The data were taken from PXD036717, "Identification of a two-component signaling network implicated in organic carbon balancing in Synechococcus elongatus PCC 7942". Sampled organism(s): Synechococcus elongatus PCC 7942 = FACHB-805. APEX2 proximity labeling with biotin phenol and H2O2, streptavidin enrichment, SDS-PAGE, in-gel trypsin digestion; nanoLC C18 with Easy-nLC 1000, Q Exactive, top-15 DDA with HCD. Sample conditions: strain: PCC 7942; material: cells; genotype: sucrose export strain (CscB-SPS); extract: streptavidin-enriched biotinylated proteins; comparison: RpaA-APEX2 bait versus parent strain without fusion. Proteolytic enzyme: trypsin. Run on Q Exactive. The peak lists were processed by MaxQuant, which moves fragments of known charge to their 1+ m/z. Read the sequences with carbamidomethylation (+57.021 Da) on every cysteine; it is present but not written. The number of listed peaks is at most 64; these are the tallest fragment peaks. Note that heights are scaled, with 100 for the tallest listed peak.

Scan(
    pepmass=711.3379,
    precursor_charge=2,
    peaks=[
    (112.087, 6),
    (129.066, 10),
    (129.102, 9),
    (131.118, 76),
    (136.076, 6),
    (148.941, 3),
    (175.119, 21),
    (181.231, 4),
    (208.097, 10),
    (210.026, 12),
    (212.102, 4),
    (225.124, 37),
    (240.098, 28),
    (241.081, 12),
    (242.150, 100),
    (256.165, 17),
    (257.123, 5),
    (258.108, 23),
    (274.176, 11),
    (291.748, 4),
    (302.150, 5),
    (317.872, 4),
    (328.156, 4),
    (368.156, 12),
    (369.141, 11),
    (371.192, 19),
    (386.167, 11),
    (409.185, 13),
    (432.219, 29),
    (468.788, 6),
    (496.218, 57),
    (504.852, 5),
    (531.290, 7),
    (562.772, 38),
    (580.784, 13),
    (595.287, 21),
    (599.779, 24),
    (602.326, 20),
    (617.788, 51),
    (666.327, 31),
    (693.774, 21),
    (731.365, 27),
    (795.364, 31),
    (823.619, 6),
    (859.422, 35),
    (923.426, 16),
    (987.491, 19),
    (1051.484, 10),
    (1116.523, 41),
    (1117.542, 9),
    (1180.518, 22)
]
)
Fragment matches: 112.087 = imm. R-NH3, 175.119 = y1, 225.124 = b2-NH3, 242.150 = b2, 368.156 = internal-QEQ-H2O, 371.192 = b3, 386.167 = internal-QEQ, 409.185 = y3, 432.219 = y4-CH4SO, 496.218 = y4, 531.290 = y5-CH4SO, 595.287 = y5, 602.326 = y6-CH4SO, 666.327 = y6, 731.365 = y7-CH4SO, 795.364 = y7, 859.422 = y8-CH4SO, 923.426 = y8, 1051.484 = y9, 1116.523 = y10-CH4SO, 1180.518 = y10
Best hit: LQEQQEAVSSM[Oxidation]R
Confidence: high, 99%
Modified residues: oxidation on M11; Share of listed intensity explained: 56%; Bonds covered: 9 of 11; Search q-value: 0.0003; Protein: Peptide chain release factor 1 (prfA, Q31L36); Residues: 287-298; Organism: Synechococcus elongatus; Observed mass: 1420.661 Da